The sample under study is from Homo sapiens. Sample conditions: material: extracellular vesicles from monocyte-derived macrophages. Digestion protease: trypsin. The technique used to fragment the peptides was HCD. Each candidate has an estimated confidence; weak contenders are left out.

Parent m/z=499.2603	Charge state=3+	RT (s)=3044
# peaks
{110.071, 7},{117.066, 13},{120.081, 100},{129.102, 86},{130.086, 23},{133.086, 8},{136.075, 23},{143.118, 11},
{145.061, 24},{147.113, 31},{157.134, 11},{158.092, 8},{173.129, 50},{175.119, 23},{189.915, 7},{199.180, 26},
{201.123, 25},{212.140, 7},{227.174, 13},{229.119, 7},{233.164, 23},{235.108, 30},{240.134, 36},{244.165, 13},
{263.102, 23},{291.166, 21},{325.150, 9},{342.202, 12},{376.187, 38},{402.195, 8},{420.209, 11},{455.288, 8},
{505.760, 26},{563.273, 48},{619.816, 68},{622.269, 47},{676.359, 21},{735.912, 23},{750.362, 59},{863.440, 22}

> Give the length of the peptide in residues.
Residue count: 14.

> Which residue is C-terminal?
Residue: lysine (K).

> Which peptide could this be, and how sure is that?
{"GSLLDFLKSDEGSK": "high"}

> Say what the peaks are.
147.113	y1
291.166	y3
420.209	y4
622.269	y6
750.362	y7
863.440	y8
505.760	y9^2
563.273	y10^2
619.816	y11^2
676.359	y12^2
145.061	b2
129.102	y1-H2O
130.086	y1-NH3
402.195	y4-H2O
240.134	b3-H2O
117.066	a2
173.129	internal-SL-CO
199.180	internal-LL-CO
201.123	internal-SL
227.174	internal-LL
229.119	internal-LD
235.108	internal-DF-CO
263.102	internal-DF
342.202	internal-LLD
376.187	internal-LDF
120.081	immonium F